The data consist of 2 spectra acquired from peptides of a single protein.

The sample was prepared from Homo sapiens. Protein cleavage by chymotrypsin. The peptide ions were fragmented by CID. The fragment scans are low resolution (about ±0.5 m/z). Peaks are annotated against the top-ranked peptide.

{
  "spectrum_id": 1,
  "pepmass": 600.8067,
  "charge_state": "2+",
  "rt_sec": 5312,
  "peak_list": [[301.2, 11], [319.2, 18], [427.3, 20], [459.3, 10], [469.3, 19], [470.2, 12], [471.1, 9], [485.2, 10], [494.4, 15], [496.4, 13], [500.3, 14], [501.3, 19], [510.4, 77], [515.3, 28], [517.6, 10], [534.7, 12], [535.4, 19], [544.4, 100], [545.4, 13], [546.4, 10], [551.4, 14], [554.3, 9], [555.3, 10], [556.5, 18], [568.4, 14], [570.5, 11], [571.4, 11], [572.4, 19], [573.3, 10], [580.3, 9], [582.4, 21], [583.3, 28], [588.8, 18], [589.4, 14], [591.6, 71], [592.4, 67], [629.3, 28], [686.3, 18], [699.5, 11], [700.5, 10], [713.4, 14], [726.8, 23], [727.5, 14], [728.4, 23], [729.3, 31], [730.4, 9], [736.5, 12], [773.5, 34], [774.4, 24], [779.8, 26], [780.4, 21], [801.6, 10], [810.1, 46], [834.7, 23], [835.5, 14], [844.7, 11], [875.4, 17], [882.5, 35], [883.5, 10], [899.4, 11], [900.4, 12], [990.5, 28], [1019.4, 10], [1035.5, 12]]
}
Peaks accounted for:
544.4 y9(2+)
510.4 b9(2+)
591.6 precursor-H2O(2+)
882.5 b8
515.3 y4
629.3 y5
990.5 y8
728.4 y6
572.4 b5
319.2 y2
686.3 b6
875.4 y7
301.2 y2-H2O
883.5 b8 isotope
554.3 b5-H2O
Suggested sequence: LPDFVNPVHY (very high)

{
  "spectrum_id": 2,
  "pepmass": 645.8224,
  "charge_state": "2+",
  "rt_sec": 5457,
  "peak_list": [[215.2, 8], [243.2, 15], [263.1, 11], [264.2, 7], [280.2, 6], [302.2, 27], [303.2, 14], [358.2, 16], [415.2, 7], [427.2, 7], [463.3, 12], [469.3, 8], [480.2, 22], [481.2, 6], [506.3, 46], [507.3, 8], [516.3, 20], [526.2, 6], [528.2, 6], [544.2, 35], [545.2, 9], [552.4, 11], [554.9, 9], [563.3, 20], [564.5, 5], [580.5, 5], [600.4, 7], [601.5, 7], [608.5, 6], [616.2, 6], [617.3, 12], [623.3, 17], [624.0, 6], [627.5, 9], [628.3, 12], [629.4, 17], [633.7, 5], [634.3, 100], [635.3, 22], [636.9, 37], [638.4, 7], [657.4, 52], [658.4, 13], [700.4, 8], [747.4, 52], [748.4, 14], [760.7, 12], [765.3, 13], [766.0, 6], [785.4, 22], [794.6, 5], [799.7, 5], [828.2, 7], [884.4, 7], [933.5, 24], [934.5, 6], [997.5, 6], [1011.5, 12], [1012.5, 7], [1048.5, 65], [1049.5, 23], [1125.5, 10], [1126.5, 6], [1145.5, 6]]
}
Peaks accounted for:
634.3 y5
1048.5 y8
657.4 b5
747.4 y6
506.3 y4
636.9 precursor-H2O(2+)
544.2 b4
933.5 y7
1049.5 y8 isotope
635.3 y5 isotope
785.4 b6
563.3 b9(2+)
516.3 a4
358.2 b3
243.2 b2
748.4 y6 isotope
658.4 b5 isotope
617.3 y5-NH3
1011.5 b8
263.1 y2-NH3
1125.5 b9
545.2 b4 isotope
507.3 y4 isotope
215.2 a2
1012.5 b8 isotope
1126.5 b9 isotope
934.5 y7 isotope
280.2 y2
526.2 b4-H2O
Suggested sequence: LEDWIKPENF (very high)

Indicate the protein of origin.
Glutamyl aminopeptidase (ENPEP, Q07075).

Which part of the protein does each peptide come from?
LPDFVNPVHY (93-102), LEDWIKPENF (489-498).

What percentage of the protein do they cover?
A total of 20 of 957 residues (2%).